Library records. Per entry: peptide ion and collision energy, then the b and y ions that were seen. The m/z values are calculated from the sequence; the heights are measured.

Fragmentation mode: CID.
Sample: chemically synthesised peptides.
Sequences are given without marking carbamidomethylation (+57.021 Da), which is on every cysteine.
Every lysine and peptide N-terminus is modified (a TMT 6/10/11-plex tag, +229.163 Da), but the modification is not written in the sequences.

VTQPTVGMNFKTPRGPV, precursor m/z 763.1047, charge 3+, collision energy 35
272.160 = 3 y3
329.239 = 18 b1
428.262 = 1 y4
430.286 = 13 b2
492.314 = 5 y7^2
525.314 = 16 y5
558.345 = 38 b3
565.848 = 10 y8^2
622.869 = 12 y9^2
626.362 = 14 y6
655.398 = 9 b4
688.390 = 5 y10^2
716.900 = 30 y11^2
756.445 = 1 b5
766.434 = 3 y12^2
816.958 = 3 y13^2
831.476 = 35 b11^2
855.514 = 13 b6
865.485 = 100 y14^2
882.000 = 36 b12^2
912.535 = 13 b7
929.514 = 21 y15^2
930.526 = 13 b13^2
980.038 = 99 y16^2
983.620 = 10 y7
1008.577 = 8 b14^2
1037.088 = 3 b15^2
1043.576 = 18 b8
1130.688 = 5 y8
1157.619 = 4 b9
1244.731 = 6 y9
1304.687 = 3 b10
1375.772 = 1 y10
1432.793 = 9 y11
1729.962 = 4 y14

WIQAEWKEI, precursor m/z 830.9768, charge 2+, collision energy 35
416.250 = 29 b1
502.784 = 1 y6^2
529.334 = 27 b2
618.402 = 12 y3
657.392 = 25 b3
700.908 = 100 b7^2
728.429 = 16 b4
765.429 = 70 b8^2
804.482 = 34 y4
857.472 = 27 b5
933.524 = 14 y5
1004.561 = 26 y6
1043.551 = 8 b6
1132.620 = 26 y7
1245.704 = 29 y8

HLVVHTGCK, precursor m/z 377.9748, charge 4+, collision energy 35
184.118 = 13 b1^2
188.642 = 1 y1^2
240.660 = 13 b2^2
268.657 = 24 y2^2
272.508 = 7 b5^3
277.816 = 3 y5^3
290.194 = 9 b3^2
297.168 = 9 y3^2
306.190 = 16 b6^3
310.839 = 21 y6^3
325.198 = 19 b7^3
339.729 = 18 b4^2
343.862 = 3 y7^3
347.691 = 30 y4^2
367.229 = 100 b1
408.258 = 25 b5^2
416.221 = 14 y5^2
458.782 = 11 b6^2
465.755 = 68 y6^2
480.313 = 24 b2
487.293 = 11 b7^2
515.289 = 59 y7^2
536.306 = 30 y2
567.308 = 2 b8^2
571.831 = 16 y8^2
579.382 = 7 b3
593.328 = 16 y3
678.450 = 19 b4
694.376 = 7 y4

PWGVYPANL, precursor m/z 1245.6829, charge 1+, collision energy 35
513.302 = 9 b2
570.324 = 26 b3
577.298 = 2 y5
669.392 = 53 b4
832.456 = 100 b5
929.508 = 3 b6
1000.545 = 11 b7
1114.588 = 29 b8

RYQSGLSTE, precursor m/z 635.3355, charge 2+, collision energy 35
249.108 = 21 y2
336.140 = 3 y3
382.716 = 7 b4^2
386.271 = 13 b1
411.227 = 16 b5^2
449.224 = 3 y4
467.769 = 38 b6^2
506.246 = 4 y5
511.285 = 47 b7^2
549.335 = 12 b2
561.809 = 100 b8^2
593.278 = 8 y6
677.393 = 15 b3
721.336 = 1 y7
764.425 = 5 b4
821.447 = 13 b5
884.400 = 3 y8
934.531 = 39 b6
1021.563 = 19 b7
1122.610 = 3 b8